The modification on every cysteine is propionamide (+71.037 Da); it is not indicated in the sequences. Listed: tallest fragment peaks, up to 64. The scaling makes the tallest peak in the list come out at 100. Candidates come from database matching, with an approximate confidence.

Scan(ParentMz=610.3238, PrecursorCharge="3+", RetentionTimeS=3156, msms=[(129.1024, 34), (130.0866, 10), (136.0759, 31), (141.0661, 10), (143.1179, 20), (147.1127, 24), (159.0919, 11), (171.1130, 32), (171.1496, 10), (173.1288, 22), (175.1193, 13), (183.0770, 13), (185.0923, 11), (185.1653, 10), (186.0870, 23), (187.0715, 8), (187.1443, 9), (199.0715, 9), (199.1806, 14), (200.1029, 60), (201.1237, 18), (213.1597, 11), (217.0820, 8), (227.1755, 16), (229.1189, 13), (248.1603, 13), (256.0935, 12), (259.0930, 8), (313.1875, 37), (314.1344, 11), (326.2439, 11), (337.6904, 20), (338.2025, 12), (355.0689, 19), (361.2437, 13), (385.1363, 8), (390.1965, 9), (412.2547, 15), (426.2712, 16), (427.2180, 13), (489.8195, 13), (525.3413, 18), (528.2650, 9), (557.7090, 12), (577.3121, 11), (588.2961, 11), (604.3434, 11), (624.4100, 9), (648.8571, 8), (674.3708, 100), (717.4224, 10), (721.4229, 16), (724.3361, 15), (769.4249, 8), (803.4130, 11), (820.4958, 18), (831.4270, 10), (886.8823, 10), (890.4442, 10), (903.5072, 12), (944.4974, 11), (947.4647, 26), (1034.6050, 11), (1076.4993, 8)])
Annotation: [(147.11, "y1 +K"), (248.16, "y2 +T"), (361.24, "y3 +L"), (577.31, "y5 +SE"), (674.37, "y6 +P"), (337.69, "y6(2+)"), (803.41, "y7 +E"), (890.44, "y8 +S"), (947.46, "y9 +G"), (1076.50, "y10 +E"), (200.10, "b2 +AQ"), (313.19, "b3 +L"), (426.27, "b4 +I"), (525.34, "b5 +V"), (624.41, "b6 +V"), (129.10, "y1-H2O"), (130.09, "y1-NH3"), (183.08, "b2-NH3"), (314.13, "int(SEP)"), (326.24, "int(LIV)"), (427.22, "int(PSEL)"), (528.27, "int(PSELT)")]
Interpretation: AQLIVVEEGSEPSELTK - 0.99
Molecular formula: C79H133N19O30
Error: +1.6 ppm
Intensity explained: 46%
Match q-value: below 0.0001
Protein: Scinderin (SCIN, Q28046)
Protein's organism: Bos taurus
Observed mass: 1827.950 Da
Order not shown by the fragments: A1-Q2, S13-E14

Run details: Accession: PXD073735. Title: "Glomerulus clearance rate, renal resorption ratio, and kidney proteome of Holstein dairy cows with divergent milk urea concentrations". Sample species: Bos taurus. Recorded for this sample: strain: German Holstein; material: kidney cortex and medulla; medium: total mixed ration, 15% crude protein. Digestion enzyme: trypsin. Note that the instrument was Q Exactive HF.